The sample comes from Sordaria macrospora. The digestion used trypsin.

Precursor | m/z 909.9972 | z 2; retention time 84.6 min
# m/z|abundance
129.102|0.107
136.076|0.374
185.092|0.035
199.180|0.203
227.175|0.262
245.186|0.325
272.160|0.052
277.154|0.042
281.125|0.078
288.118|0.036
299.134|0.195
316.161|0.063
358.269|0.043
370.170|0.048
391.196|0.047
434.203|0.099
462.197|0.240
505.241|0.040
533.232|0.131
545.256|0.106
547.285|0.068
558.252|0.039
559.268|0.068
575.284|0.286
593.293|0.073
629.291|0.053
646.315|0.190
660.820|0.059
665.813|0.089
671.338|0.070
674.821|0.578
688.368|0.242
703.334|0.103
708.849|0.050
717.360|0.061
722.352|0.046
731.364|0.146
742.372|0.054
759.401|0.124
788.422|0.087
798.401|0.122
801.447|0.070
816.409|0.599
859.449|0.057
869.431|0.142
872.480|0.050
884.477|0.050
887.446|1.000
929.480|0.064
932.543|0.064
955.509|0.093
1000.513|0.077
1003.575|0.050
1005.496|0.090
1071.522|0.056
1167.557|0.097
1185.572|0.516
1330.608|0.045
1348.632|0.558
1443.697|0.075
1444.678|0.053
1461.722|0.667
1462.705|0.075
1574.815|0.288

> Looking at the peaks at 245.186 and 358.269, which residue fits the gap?
A difference of 113.083 is observed; it matches leucine or isoleucine (L/I), residue mass 113.084.

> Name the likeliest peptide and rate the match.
{"KETGETGIAPSNYLILL": 0.99}

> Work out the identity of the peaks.
887.446 = b9, 1461.722 = b14, 816.409 = b8, 674.821 = b13(2+), 1348.632 = b13, 1185.572 = b12, 136.076 = imm Y, 245.186 = y2, 1574.815 = b15, 575.284 = internal PSNYL, 227.175 = y2-18, 688.368 = internal PSNYLI, 462.197 = internal PSNY, 299.134 = internal PSN, 731.364 = b14(2+), 869.431 = b9-18, 798.401 = b8-18, 545.256 = b5, 1167.557 = b12-18, 665.813 = b13-18(2+), 281.125 = internal PSN-18, 593.293 = b12(2+), 932.543 = y8, 859.449 = a9, 1071.522 = b11, 272.160 = internal TGI, 1003.575 = y9, 370.170 = internal APSN, 391.196 = internal NYL, 722.352 = b14-18(2+), 358.269 = y3, 277.154 = internal YL, 288.118 = internal ETG, 185.092 = internal PS